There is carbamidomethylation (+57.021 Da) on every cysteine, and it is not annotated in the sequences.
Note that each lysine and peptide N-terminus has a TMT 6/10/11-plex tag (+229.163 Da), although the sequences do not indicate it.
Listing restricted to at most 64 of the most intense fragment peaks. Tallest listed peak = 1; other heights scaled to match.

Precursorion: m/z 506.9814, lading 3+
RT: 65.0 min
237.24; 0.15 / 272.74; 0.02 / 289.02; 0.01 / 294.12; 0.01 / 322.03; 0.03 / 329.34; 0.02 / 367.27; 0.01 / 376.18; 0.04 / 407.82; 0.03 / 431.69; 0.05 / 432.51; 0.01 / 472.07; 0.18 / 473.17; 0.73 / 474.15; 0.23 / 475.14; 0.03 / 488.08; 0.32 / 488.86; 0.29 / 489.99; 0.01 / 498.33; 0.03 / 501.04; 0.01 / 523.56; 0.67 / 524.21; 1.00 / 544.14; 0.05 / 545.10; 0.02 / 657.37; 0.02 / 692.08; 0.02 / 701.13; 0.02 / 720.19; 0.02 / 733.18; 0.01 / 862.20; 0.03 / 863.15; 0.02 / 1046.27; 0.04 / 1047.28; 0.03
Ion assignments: 376.18: y1, 473.17: y2, 237.24: y2 2+, 544.14: y3, 657.37: y4, 862.20: b5, 431.69: b5 2+, 488.08: b6 2+, 1046.27: b7, 524.21: b7 2+, 545.10: y3 13C, 863.15: b5 13C, 1047.28: b7 13C
Peptide: VYQIELAPK (99%)
PTMs: only the fixed ones
Monoisotopic mass: 1517.9223 Da
Precursor mass error: +0.0 ppm
Share of listed intensity explained: 60%
Cleavages seen: 4 of 8
From protein: Serine/threonine-protein kinase MRCK beta (Cdc42bpb, Q7TT50)
Position in protein: 1282-1290
Species: Mus musculus
Neutral mass: 1517.922 Da

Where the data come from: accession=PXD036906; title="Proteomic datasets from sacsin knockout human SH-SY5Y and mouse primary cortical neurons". Species: Mus musculus. Peptides were generated by digestion with trypsin. Fragmentation method: CID. Fragment masses are of low resolution, good to about 0.5 m/z.